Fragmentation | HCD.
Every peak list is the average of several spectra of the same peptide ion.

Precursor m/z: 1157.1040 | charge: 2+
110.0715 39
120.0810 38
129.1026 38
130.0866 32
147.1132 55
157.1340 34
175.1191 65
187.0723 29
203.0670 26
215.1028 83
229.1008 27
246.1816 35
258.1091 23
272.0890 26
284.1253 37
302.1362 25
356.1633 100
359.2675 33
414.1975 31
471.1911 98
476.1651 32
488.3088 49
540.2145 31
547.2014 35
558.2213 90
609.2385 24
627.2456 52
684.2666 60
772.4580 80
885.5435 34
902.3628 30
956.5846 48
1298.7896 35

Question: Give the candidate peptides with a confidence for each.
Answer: C[Pyro-carbamidomethyl]IVDSSGEALSAALAIGNIELVK [confident, 99%]

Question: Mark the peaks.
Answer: y1-18 at 129.1026; y1-17 at 130.0866; y1 at 147.1132; internal GE at 187.0723; internal DS at 203.0670; internal VD at 215.1028; a2 at 229.1008; y2 at 246.1816; internal GEA at 258.1091; internal VDS-18 at 284.1253; internal VDS at 302.1362; b3 at 356.1633; y3 at 359.2675; internal GNIE at 414.1975; b4 at 471.1911; y4 at 488.3088; b5-18 at 540.2145; b5 at 558.2213; b6-18 at 627.2456; b7-18 at 684.2666; y7 at 772.4580; y8 at 885.5435; b9 at 902.3628; y9 at 956.5846; y13 at 1298.7896